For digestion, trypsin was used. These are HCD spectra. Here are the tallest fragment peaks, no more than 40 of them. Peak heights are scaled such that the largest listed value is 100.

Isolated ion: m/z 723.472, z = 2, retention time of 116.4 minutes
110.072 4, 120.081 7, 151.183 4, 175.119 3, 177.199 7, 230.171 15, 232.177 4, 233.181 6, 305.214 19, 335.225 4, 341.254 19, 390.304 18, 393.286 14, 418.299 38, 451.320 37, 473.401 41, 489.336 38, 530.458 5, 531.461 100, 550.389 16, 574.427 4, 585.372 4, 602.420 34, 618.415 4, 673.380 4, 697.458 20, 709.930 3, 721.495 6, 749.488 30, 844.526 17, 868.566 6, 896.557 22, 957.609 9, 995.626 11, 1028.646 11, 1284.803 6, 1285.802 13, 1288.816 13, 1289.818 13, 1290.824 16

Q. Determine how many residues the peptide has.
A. It has 7 residues.

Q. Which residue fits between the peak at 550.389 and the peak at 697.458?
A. Subtraction gives 147.069, which matches the residue mass of phenylalanine (F) (147.068).

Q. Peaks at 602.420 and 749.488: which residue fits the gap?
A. The residue matching the gap of 147.068 is phenylalanine (F), residue mass 147.068.

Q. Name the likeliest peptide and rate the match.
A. (+304.21)-LALFFVK(+304.21) [almost certain]

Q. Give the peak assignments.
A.
m/z 489.34: b2
m/z 418.30: b1
m/z 451.32: y1
m/z 602.42: b3
m/z 749.49: b4
m/z 896.56: b5
m/z 697.46: y3
m/z 305.21: intact tag
m/z 390.30: a1
m/z 844.53: y4
m/z 550.39: y2
m/z 995.63: b6
m/z 1028.65: y6
m/z 957.61: y5
m/z 120.08: Imm-F
m/z 721.50: a4
m/z 868.57: a5
m/z 574.43: a3

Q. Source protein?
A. Uncharacterized protein ZSWIM9 (ZSWIM9, Q86XI8, Homo sapiens), residues 42 to 48.

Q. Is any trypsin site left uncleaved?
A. None.

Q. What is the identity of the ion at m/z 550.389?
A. The signal at m/z 550.389 corresponds to y2, namely the last 2 residues (VK), charge 1+.

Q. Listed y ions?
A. y1, y2, y3, y4, y5 and y6.